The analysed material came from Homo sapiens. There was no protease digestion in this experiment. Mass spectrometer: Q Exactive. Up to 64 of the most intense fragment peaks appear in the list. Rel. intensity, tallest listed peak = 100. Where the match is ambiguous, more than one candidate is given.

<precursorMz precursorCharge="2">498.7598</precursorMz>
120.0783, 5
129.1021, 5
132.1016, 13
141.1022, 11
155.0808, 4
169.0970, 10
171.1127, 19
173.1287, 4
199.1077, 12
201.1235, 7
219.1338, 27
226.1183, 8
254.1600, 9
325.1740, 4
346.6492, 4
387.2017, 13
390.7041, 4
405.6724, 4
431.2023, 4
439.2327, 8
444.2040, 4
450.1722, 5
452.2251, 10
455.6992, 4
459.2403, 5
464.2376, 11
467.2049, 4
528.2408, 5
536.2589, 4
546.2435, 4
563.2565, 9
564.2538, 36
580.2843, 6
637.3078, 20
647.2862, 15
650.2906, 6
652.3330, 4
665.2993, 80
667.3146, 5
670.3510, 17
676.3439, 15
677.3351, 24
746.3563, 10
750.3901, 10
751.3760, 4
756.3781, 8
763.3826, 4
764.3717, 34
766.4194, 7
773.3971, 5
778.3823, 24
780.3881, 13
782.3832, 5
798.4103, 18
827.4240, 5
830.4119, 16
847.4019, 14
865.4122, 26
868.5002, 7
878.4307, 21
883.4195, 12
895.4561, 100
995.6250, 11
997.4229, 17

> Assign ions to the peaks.
ion	m/z
y8	895.4561
b6	665.2993
int(PQSNH)	564.2538
y2	219.1338
b8	865.4122
int(PQSNHL)	677.3351
b7	778.3823
y8-NH3	878.4307
a6	637.3078
a2	171.1127
y7	798.4103
y6	670.3510
b6-H2O	647.2862
b8-H2O	847.4019
y1	132.1016
b2	199.1077
a7	750.3901
int(SNHL)	452.2251
y8-H2O++	439.2327
int(PQ)	226.1183
y2-H2O	201.1235
b5	528.2408
y7-H2O++	390.7041

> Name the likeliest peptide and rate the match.
TPQSNHLSL - almost certain

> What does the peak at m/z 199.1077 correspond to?
Peak m/z 199.1077 -> b2: the first 2 residues (TP), charge 1+.

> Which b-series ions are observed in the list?
b2, b5, b6, b7 and b8.

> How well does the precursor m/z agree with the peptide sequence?
That is an error of +1.4 ppm, since the calculated m/z is 498.7591.

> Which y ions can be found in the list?
y1, y2, y6, y7 and y8.